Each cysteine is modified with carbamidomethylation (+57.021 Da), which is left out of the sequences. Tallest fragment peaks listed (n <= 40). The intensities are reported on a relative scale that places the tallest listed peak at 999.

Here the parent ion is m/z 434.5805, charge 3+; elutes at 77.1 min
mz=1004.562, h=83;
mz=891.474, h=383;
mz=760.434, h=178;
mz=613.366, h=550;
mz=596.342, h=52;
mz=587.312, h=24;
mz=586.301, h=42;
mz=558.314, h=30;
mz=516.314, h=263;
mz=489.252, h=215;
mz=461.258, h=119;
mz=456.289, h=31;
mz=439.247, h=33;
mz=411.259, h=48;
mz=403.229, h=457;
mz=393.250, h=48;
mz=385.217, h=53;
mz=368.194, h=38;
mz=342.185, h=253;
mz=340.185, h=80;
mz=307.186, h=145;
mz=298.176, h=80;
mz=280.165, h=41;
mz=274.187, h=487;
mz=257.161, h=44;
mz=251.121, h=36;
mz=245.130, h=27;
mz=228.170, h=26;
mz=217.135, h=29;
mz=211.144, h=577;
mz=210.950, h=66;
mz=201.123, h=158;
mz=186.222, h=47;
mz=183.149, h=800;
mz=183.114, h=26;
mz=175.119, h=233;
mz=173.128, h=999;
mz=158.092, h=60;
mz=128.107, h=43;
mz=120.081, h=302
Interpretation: SLPIMFPIEVR 99%
Molecular formula: C61H100N14O15S; Error: -1.3 ppm; Matched intensity: 93%; Backbone bonds with an ion: 9 of 10; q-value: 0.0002; Protein: L-gulono-1,4-lactone dehydrogenase (Rv1771, P9WIT3); Position in protein: 323-333
Assignments: [(120.081, "imm F"), (158.092, "y1-NH3"), (173.128, "a2"), (175.119, "y1"), (183.114, "b2-H2O"), (183.149, "internal LP-CO"), (201.123, "b2"), (211.144, "internal LP"), (217.135, "internal IM-CO"), (245.130, "internal IM"), (257.161, "y2-NH3"), (274.187, "y2"), (280.165, "b3-H2O"), (298.176, "b3"), (307.186, "y5^2+"), (340.185, "internal PIE"), (342.185, "internal PIM"), (385.217, "y3-H2O"), (393.250, "b4-H2O"), (403.229, "y3"), (411.259, "b4"), (489.252, "internal PIMF"), (516.314, "y4"), (586.301, "internal PIMFP"), (587.312, "internal PIMFP iso1"), (596.342, "y5-NH3"), (613.366, "y5"), (760.434, "y6"), (891.474, "y7"), (1004.562, "y8")]

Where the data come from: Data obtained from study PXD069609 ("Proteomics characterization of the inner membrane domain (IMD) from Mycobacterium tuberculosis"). Organism(s): Mycobacterium tuberculosis TBR27. The enzyme used for digestion was trypsin. Which instrument? Q Exactive.